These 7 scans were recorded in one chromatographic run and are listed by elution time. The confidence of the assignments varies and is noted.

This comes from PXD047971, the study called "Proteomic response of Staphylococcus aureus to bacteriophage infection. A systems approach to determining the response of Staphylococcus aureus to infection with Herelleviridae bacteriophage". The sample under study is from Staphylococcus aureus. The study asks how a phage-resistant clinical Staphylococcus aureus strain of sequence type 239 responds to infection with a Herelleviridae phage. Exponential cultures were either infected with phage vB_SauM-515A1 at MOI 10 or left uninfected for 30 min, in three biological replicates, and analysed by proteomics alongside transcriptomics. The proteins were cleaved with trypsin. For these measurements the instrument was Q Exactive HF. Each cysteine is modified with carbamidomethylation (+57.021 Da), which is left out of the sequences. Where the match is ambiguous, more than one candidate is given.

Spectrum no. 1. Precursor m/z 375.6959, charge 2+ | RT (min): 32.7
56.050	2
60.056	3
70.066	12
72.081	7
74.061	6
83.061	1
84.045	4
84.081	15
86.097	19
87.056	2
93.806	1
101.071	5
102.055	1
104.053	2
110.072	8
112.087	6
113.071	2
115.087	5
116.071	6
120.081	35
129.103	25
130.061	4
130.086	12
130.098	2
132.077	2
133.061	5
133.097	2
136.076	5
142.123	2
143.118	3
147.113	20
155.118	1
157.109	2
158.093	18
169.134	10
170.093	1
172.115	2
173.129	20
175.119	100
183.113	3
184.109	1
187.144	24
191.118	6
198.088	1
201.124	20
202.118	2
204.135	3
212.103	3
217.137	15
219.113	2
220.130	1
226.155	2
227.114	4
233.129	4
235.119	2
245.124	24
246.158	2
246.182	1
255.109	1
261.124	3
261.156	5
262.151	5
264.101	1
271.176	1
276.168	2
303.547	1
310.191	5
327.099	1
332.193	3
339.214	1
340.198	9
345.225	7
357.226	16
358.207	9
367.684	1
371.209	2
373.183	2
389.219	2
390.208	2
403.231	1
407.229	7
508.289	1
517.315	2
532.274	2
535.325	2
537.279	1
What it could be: {"FAEAAGGK": "80%"}
Ions assigned: 84.045 = E-H2O immonium; 84.081 = K-NH3 immonium; 102.055 = E immonium; 120.081 = F immonium; 129.103 = y1-H2O; 130.086 = y1-NH3; 147.113 = y1; 191.118 = a2; 202.118 = y5^2; 204.135 = y2; 219.113 = b2; 261.156 = y3; 332.193 = y4; 403.231 = y5; 532.274 = y6

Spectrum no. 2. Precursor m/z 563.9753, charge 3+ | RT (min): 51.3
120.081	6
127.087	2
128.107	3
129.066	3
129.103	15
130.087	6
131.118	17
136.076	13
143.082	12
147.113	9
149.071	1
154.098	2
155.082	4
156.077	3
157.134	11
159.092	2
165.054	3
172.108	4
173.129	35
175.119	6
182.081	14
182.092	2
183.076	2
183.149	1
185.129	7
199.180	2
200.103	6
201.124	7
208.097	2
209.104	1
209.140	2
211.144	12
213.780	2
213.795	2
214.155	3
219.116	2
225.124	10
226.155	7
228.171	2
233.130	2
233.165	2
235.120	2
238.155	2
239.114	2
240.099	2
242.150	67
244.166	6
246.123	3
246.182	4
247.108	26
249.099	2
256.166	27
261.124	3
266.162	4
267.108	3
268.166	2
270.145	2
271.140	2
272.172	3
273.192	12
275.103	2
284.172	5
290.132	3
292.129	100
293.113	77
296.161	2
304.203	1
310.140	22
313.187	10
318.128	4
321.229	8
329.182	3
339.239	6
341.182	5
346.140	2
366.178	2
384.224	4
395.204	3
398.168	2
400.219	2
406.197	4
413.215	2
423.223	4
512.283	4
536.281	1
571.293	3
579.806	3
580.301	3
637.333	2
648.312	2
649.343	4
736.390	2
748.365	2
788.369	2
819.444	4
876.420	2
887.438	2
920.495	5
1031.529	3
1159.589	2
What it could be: {"SIQAIQQTGLHVEHK selected as M+1": "90%"}
Molecular formula: C73H121N23O23
Bond coverage: 10 of 14
Ions assigned: 129.103 = y1-H2O; 130.087 = y1-NH3; 147.113 = y1; 173.129 = a2; 201.124 = b2; 266.162 = y2-H2O; 284.172 = y2; 329.182 = b3; 395.204 = y3-H2O; 400.219 = b4; 413.215 = y3; 512.283 = y4; 579.806 = y10-H2O^2; 580.301 = y10-NH3^2; 649.343 = y5; 736.390 = y13-NH3^2; 819.444 = y7; 920.495 = y8; 1031.529 = y9-NH3; 1159.589 = y10-NH3

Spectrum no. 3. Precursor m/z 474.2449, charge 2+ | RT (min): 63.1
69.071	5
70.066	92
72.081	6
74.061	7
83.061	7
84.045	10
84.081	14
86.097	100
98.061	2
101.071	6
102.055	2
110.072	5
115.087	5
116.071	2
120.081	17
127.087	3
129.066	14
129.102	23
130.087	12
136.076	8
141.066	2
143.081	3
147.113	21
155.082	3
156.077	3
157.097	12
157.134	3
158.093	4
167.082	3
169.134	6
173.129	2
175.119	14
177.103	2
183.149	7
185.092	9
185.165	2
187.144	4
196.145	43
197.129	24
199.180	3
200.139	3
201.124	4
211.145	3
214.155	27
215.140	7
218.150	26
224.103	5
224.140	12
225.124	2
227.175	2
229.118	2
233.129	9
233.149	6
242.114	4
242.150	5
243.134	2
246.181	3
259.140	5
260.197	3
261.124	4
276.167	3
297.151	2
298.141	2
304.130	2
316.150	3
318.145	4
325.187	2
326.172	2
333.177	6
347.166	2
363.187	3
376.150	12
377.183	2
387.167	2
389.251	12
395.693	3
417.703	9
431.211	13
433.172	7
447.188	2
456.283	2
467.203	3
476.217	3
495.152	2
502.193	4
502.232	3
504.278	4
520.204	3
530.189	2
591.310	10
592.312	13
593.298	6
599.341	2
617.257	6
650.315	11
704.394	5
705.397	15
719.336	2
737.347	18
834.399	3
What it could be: {"IPSGPYDAK": "99%"}
Molecular formula: C43H66N10O14
Bond coverage: 7 of 8
Ions assigned: 70.066 = P immonium; 84.081 = K-NH3 immonium; 86.097 = L/I immonium; 129.102 = y1-H2O; 130.087 = y1-NH3; 136.076 = Y immonium; 147.113 = y1; 183.149 = a2; 200.139 = y2-H2O; 201.124 = y2-NH3; 211.145 = b2; 218.150 = y2; 224.103 = int PSG-H2O; 242.114 = int PSG; 297.151 = y5^2; 316.150 = y3-NH3; 318.145 = int GPY; 333.177 = y3; 376.150 = int PYD; 417.703 = y8^2; 433.172 = int GPYD; 447.188 = int PYDA; 502.232 = int PSGPY; 593.298 = y5; 617.257 = int PSGPYD; 650.315 = y6; 719.336 = y7-H2O; 737.347 = y7; 834.399 = y8

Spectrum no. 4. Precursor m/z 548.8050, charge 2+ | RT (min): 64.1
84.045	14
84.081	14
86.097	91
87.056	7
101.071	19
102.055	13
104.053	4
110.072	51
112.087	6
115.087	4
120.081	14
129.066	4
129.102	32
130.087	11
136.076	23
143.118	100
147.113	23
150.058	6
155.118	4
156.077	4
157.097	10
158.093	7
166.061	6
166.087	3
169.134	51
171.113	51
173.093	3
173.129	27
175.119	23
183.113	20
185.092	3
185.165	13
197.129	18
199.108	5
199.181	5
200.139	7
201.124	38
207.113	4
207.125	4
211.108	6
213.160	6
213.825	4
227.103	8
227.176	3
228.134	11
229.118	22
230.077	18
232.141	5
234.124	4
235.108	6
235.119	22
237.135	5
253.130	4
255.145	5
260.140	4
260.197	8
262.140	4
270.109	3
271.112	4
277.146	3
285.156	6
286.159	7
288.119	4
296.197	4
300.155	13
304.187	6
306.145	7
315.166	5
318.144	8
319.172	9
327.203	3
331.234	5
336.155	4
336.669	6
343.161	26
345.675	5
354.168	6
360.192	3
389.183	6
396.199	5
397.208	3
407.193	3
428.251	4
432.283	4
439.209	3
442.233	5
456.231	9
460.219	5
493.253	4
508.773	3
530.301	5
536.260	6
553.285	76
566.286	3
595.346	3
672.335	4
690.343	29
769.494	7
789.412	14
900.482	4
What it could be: {"PVYAAYTALK": "85%"}
Molecular formula: C53H81N11O14
Bond coverage: 7 of 9
Ions assigned: 84.081 = K-NH3 immonium; 86.097 = L/I immonium; 129.102 = y1-H2O; 130.087 = y1-NH3; 136.076 = Y immonium; 147.113 = y1; 169.134 = a2; 197.129 = b2; 260.197 = y2; 306.145 = int YAA; 318.144 = int AYT-H2O; 331.234 = y3; 336.155 = int AYT; 360.192 = b3; 407.193 = int AAYT; 432.283 = y4; 442.233 = y8-NH3^2; 595.346 = y5; 900.482 = y8

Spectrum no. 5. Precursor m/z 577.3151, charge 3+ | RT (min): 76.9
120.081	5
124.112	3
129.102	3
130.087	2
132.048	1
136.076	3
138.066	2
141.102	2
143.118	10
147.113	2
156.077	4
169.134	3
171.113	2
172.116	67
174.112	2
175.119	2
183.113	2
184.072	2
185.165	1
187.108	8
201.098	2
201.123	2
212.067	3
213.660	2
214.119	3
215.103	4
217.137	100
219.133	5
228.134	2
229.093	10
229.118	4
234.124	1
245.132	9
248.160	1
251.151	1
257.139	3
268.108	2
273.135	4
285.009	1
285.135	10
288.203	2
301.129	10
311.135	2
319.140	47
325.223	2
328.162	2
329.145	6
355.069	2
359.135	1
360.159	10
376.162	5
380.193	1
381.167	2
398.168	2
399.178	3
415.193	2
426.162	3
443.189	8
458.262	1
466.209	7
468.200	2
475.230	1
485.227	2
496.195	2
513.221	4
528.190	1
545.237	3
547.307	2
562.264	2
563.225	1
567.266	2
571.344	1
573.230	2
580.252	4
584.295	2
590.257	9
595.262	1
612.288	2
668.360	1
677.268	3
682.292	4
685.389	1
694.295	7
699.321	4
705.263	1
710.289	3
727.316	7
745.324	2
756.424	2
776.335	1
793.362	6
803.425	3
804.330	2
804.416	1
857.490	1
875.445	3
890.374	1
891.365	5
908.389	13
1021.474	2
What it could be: {"KTDLINAVAEQADLTK": "80%"}
Ions assigned: 129.102 = y1-H2O; 130.087 = y1-NH3; 147.113 = y1; 248.160 = y2; 458.262 = b4; 547.307 = y5; 571.344 = b5; 668.360 = b6-NH3; 685.389 = b6; 756.424 = b7; 804.416 = y7; 875.445 = y8

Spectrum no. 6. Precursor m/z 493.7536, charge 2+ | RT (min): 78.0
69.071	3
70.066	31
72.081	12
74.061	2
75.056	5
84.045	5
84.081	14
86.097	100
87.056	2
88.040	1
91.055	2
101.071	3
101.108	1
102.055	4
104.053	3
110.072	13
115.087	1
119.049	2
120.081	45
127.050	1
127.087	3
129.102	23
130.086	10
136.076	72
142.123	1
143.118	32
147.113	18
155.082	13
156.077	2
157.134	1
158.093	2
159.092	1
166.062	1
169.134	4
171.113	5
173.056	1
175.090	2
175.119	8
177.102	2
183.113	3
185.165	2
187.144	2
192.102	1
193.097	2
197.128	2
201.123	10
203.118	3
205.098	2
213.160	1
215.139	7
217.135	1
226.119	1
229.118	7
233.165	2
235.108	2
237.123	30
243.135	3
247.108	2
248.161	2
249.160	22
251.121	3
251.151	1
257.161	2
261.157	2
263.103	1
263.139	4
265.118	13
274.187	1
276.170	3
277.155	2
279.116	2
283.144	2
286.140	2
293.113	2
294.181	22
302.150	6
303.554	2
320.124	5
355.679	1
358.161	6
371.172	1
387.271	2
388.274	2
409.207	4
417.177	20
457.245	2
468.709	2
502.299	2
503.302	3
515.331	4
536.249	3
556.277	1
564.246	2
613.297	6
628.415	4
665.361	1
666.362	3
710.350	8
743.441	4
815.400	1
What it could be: {"IYPGFDFK": "90%"}
Molecular formula: C50H67N9O12
Bond coverage: 6 of 7
Ions assigned: 70.066 = P immonium; 84.081 = K-NH3 immonium; 86.097 = L/I immonium; 88.040 = D immonium; 101.108 = K immonium; 120.081 = F immonium; 127.087 = int PG-CO; 129.102 = y1-H2O; 130.086 = y1-NH3; 136.076 = Y immonium; 147.113 = y1; 155.082 = int PG; 177.102 = int GF-CO; 205.098 = int GF; 235.108 = int FD-CO; 249.160 = a2; 263.103 = int FD; 276.170 = y2-H2O; 277.155 = b2; 294.181 = y2; 302.150 = int PGF; 320.124 = int GFD; 355.679 = y6^2; 409.207 = y3; 417.177 = int PGFD; 556.277 = y4; 564.246 = int PGFDF; 613.297 = y5; 710.350 = y6

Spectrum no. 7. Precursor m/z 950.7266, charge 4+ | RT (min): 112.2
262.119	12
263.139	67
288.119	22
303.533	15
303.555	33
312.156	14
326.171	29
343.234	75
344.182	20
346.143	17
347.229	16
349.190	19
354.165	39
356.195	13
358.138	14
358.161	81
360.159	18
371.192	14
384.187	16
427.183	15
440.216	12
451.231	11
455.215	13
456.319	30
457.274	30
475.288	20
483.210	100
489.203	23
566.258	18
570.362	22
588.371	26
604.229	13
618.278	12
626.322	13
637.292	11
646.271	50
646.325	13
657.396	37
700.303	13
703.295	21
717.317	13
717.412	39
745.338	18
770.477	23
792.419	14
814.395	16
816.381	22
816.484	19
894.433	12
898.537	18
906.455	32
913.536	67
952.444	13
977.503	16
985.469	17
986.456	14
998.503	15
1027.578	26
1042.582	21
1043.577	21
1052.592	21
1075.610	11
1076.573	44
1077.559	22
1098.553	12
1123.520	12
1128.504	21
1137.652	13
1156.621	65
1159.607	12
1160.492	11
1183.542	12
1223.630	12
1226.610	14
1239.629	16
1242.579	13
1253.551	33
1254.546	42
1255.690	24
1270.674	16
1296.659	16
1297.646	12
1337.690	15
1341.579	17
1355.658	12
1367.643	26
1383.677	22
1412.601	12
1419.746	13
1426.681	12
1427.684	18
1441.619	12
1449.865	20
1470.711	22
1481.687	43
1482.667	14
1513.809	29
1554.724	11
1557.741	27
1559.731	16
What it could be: {"IDEIMDVLESNANSEVFELHGSVIDEPVEIQSIK selected as M+1": "65%", "IDEIMN[Deamidated]VLESNANSEVFELHGSVIDEPVEIQSIK selected as M+1": "25%"}
Ions assigned (best match): 326.171 = int EPV; 346.143 = int MDV; 347.229 = y3; 358.161 = b3; 360.159 = int IMD; 371.192 = int EIQ; 455.215 = int IDEP; 457.274 = y8^2; 475.288 = y4; 489.203 = int DEIM; 570.362 = y5-H2O; 588.371 = y5; 717.317 = b6; 717.412 = y6; 816.381 = b7; 816.484 = y7; 913.536 = y8; 1042.582 = y9; 1043.577 = y9 M+1; 1226.610 = y22-NH3^2; 1513.809 = y14